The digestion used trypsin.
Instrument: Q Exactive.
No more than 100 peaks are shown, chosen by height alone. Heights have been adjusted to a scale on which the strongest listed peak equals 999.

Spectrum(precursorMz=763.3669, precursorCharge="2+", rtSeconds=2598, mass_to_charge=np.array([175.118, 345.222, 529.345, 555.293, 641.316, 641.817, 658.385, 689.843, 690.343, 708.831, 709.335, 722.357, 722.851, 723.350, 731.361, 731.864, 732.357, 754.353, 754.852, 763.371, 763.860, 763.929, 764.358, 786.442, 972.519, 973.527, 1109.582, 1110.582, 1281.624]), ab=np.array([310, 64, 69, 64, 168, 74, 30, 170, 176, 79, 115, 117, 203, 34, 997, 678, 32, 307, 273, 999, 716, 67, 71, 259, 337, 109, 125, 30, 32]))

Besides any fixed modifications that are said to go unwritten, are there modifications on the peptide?
Yes. Modification(s): oxidation on M1.

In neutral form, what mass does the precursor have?
(m/z − 1.00728) × 2 = 1524.719 Da.

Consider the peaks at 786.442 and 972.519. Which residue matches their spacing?
The observed gap, 186.077, agrees with the residue mass of tryptophan (W), 186.079.

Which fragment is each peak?
ion	m/z
precursor-CH4SO^2	731.361
precursor-CH4SO^2 M+1	731.864
y(8)	972.519
y(1)	175.118
precursor-H2O^2	754.353
precursor-H2O^2 M+1	754.852
y(7)	786.442
y(12)^2 M+1	690.343
y(12)^2	689.843
y(11)^2	641.316
y(9)	1109.582
y(8) M+1	973.527
y(11)^2 M+1	641.817
y(5)	529.345
y(3)	345.222
y(9)^2	555.293
y(11)	1281.624
y(6)	658.385
y(9) M+1	1110.582

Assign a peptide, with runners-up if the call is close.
{"M(+15.99)PGDHWQELAGLR": "99%"}